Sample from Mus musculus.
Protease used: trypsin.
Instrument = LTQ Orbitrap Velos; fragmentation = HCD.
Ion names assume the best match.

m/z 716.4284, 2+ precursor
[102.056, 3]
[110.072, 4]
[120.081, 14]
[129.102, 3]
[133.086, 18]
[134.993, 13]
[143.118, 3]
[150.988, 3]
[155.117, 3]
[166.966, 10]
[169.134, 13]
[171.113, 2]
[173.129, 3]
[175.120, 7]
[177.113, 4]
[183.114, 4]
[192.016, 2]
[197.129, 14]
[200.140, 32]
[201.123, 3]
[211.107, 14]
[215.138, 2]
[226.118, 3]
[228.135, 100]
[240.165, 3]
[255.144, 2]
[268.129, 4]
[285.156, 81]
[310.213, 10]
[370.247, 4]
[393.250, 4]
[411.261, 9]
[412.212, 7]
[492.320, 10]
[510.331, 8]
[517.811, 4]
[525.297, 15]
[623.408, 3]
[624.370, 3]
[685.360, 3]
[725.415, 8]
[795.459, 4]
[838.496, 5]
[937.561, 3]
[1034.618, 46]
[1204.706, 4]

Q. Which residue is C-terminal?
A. K = lysine.

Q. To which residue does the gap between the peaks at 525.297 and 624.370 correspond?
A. It works out to 99.073, which fits valine (V) (residue mass 99.068).

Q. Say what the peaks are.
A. 143.118 (int LG-CO), 169.134 (int PV-CO), 171.113 (int LG), 173.129 (int TV-CO), 183.114 (int TV-H2O), 197.129 (int PV), 200.140 (a2), 201.123 (int TV), 211.107 (b2-NH3), 215.138 (int IT), 228.135 (b2), 240.165 (y2), 268.129 (b3-NH3), 285.156 (b3), 310.213 (int IPV), 411.261 (int PVIT), 412.212 (y4), 510.331 (int PVITV), 517.811 (y10++), 525.297 (y5), 623.408 (int PVITVL), 624.370 (y6), 725.415 (y7), 838.496 (y8), 937.561 (y9), 1034.618 (y10)

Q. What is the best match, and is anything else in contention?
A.
* NLGIPVITVLGDSK[Label:13C(6)], probability 0.99

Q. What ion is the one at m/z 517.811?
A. The ion observed at m/z 517.811 is y10++. It represents the last 10 residues (PVITVLGDSK), charge 2+.

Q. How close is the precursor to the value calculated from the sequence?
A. That is an error of -1.2 ppm, since the calculated m/z is 716.4293.